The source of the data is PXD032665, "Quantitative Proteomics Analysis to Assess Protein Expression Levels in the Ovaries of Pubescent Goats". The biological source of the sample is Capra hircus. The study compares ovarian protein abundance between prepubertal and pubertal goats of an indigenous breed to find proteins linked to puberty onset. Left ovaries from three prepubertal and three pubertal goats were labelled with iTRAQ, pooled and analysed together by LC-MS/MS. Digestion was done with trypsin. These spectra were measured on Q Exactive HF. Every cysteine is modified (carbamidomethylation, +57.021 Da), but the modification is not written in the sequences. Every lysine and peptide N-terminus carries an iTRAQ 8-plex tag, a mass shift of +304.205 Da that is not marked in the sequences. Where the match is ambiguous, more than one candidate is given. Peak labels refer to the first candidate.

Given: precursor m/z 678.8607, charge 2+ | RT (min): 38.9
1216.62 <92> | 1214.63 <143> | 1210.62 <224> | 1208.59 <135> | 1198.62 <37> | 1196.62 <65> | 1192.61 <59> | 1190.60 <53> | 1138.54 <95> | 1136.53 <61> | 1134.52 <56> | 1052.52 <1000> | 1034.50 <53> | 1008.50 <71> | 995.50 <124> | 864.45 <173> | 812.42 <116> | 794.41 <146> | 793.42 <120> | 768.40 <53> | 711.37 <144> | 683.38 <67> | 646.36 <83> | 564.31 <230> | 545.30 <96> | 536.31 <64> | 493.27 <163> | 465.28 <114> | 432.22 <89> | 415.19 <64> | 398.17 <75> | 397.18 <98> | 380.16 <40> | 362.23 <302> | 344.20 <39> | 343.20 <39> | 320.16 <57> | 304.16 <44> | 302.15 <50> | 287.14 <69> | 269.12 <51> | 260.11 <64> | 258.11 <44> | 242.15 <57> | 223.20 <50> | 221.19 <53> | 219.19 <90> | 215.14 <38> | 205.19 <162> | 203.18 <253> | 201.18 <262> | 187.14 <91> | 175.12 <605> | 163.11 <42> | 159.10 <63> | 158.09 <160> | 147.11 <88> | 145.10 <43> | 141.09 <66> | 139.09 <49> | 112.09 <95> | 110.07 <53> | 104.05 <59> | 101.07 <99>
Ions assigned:
* 175.12 = y1+
* 304.16 = y2+
* 432.22 = y3+
* 545.30 = y4+
* 646.36 = y5+
* 793.42 = y6+
* 864.45 = y7+
* 995.50 = y8+
* 362.23 = b1+
* 493.27 = b2+
* 564.31 = b3+
* 711.37 = b4+
* 812.42 = b5+
* 158.09 = y1-NH3+
* 287.14 = y2-NH3+
* 415.19 = y3-NH3+
* 794.41 = b5-H2O+
* 465.28 = a2+
* 536.31 = a3+
* 683.38 = a4+
* 302.15 = int. AFT-H2O
* 320.16 = int. AFT
* 343.20 = int. TLQ
* 101.07 = imm(Q)
* 104.05 = imm(M)
* 112.09 = imm(R-NH3)
Rank 1: GMAFTLQER (prob. 99%)
Modified residues: only the fixed ones | Monoisotopic mass: 1355.7174 Da | Precursor error: -7.8 ppm | Share of listed intensity explained: 45% | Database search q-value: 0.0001 | Taxon: Capra hircus | Measured neutral mass: 1355.707 Da | Order taken from the database: none